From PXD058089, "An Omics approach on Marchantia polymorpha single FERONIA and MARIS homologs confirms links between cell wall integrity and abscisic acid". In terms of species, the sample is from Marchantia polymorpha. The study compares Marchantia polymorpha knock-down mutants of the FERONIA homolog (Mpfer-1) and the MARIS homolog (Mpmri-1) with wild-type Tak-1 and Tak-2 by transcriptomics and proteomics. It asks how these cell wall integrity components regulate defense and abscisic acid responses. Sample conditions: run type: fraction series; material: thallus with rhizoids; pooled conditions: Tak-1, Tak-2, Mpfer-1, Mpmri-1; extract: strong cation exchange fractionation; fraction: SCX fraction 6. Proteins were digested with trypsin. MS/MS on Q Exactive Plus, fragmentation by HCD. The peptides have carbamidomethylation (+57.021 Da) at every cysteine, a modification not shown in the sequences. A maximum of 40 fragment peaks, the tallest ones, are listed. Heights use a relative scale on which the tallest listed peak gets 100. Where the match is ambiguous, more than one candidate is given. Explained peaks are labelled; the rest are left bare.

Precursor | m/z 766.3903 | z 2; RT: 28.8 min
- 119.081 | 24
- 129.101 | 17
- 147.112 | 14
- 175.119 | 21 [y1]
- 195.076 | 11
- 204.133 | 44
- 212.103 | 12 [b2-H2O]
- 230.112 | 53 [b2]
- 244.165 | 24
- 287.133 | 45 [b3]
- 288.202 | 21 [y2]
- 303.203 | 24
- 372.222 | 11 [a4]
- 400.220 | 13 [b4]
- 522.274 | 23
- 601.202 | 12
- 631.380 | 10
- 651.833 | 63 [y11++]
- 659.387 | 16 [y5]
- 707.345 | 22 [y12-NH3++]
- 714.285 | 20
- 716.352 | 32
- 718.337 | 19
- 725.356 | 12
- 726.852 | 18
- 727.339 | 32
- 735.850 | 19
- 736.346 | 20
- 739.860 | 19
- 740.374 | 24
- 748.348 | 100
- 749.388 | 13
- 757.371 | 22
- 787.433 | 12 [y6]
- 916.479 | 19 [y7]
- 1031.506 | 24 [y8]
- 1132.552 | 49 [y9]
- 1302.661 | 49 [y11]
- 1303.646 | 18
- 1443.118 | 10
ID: TQGLTDEQKNEIR - very strong
Calculated monoisotopic mass: 1530.7638 Da; Precursor error: +1.5 ppm; Explained intensity: 43%; Backbone bonds with an ion: 9 of 12; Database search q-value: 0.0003; Observed mass: 1530.766 Da; Order taken from the database: T1-Q2, K9-E11